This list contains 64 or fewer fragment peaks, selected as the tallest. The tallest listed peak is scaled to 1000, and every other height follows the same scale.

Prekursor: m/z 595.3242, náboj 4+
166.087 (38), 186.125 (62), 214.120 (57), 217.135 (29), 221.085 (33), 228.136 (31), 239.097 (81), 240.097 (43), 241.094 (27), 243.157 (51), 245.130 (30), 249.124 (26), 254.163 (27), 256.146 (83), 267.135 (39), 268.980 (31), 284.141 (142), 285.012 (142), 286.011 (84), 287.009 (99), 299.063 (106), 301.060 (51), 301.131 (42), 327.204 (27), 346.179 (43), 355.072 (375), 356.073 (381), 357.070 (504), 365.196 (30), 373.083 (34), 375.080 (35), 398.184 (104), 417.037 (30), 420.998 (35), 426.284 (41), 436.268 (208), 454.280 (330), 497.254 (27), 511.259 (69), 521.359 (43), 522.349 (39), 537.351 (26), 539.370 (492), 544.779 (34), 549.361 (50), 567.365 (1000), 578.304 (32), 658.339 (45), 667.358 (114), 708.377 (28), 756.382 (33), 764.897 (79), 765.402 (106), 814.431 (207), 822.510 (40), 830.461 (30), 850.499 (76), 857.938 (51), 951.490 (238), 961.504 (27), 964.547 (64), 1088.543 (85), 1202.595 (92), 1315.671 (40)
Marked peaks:
166.087 y1
267.135 y2
511.259 y4
667.358 y5
814.431 y6
951.490 y7
1088.543 y8
544.779 y8^2+
1202.595 y9
1315.671 y10
658.339 y10^2+
764.897 y12^2+
857.938 y13^2+
254.163 b2
454.280 b4
567.365 b5
850.499 b7
964.547 b8
249.124 y2-18
756.382 y12-17^2+
436.268 b4-18
426.284 a4
539.370 a5
822.510 a7
186.125 internal NV-28
214.120 internal NV
217.135 internal PF-28
228.136 internal LN
245.130 internal PF
256.146 internal PW-28
284.141 internal PW
301.131 internal WN
327.204 internal NVL
346.179 internal PFT
365.196 internal LNH
398.184 internal PWN
497.254 internal PWNV
765.402 y12^2+ 13C
Candidate: RPLSLPWNVLNHHFRPFTF
Est. probability: 99%
Mods: none; Calculated mass: 2377.2596 Da; Error: +3.4 ppm; Explained intensity: 64%; Backbone bonds with an ion: 15 of 18; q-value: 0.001; Neutral mass: 2377.268 Da

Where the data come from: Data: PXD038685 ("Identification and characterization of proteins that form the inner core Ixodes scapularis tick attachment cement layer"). Species listed for the study: Ixodes scapularis and Oryctolagus cuniculus. The sample: extract: urea protein extract, trypsin digest. Enzyme used for proteolysis: trypsin. Mass spectrometer: Q Exactive HF.